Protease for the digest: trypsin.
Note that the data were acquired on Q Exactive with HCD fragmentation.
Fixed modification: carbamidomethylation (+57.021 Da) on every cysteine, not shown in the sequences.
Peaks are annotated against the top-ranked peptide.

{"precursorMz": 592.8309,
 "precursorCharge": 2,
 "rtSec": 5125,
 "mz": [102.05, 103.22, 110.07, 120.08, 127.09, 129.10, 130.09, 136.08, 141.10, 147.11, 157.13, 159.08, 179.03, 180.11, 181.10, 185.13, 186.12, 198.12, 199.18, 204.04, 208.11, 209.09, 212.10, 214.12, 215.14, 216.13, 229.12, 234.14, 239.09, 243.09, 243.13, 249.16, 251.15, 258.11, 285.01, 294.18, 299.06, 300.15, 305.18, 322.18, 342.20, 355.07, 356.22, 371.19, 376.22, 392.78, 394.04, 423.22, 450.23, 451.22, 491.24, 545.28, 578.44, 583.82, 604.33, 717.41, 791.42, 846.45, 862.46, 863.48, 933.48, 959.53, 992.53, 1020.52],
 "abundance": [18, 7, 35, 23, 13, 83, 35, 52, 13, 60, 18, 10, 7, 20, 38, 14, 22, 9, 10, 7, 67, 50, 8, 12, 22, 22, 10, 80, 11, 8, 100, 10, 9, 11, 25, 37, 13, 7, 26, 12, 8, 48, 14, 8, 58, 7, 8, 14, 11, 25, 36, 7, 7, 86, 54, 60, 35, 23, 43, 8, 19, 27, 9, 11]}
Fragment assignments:
- 102.05: imm E
- 129.10: y1-H2O
- 130.09: y1-NH3
- 147.11: y1
- 159.08: internal AS
- 198.12: a2
- 208.11: b2-H2O
- 209.09: b2-NH3
- 215.14: internal LE-CO
- 216.13: y2-H2O
- 229.12: internal LD
- 234.14: y2
- 243.13: internal LE
- 258.11: internal DAA
- 300.15: internal LDA
- 305.18: y3
- 322.18: b3-NH3
- 342.20: internal LLD
- 356.22: internal LEL
- 371.19: internal LDAA
- 376.22: y4
- 450.23: b4-H2O
- 451.22: b4-NH3
- 491.24: y5
- 583.82: parent-H2O++
- 604.33: y6
- 717.41: y7
- 791.42: b7-H2O
- 846.45: y8
- 862.46: b8-H2O
- 959.53: y9
- 1020.52: b10-H2O
Shortlist:
1. QPLELLDAASK: 0.99
PTMs: none | Molecular formula: C52H89N13O18 | Precursor error: +2.0 ppm | Matched intensity: 68% | Bonds covered: 9 of 10 | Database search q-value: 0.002 | Observed mass: 1183.647 Da | Stretches of unproven order: Q1-P2